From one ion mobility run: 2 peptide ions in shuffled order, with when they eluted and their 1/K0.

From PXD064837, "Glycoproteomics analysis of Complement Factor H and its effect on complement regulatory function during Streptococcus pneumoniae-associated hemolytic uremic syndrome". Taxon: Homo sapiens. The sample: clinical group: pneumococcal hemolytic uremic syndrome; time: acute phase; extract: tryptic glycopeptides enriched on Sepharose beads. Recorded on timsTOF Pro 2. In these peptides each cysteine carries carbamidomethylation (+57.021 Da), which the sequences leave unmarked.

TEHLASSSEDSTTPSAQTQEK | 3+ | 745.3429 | 5.3 min | 0.846
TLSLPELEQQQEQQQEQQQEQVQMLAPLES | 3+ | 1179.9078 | 17.6 min | 1.027